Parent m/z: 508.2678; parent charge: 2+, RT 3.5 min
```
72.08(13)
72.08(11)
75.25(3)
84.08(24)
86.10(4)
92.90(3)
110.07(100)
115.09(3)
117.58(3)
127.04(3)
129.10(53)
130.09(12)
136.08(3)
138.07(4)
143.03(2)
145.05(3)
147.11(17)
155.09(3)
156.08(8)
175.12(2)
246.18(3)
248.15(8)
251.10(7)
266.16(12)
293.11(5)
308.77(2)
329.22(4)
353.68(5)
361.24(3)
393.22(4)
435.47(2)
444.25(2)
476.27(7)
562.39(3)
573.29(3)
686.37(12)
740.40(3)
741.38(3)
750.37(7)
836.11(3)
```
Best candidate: HKLEDM[+15.9949]VK
Confidence: 99%
Formula: C43H74N12O14S; Theoretical neutral mass: 1014.5168 Da; Precursor error: +4.2 ppm; Bonds covered: 4 of 7; Protein match: Bacterioferritin (bfrA, A0A0K2G9N6); Organism: Nitrospira moscoviensis
Interpreted peaks:
72.08 Imm-V
84.08 Imm-K-NH3
86.10 Imm-L/I
110.07 Imm-H
129.10 y1-H2O
130.09 y1-NH3
147.11 y1
246.18 y2
248.15 b2-H2O
266.16 b2
329.22 y3-CH4SO
361.24 b3-H2O
393.22 y3
476.27 p-CH4SO 2+
573.29 y5-CH4SO
686.37 y6-CH4SO
750.37 y6

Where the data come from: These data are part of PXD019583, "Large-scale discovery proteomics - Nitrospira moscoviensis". Source organism: Nitrospira moscoviensis. For digestion, trypsin was used. Instrument for these spectra: Q Exactive.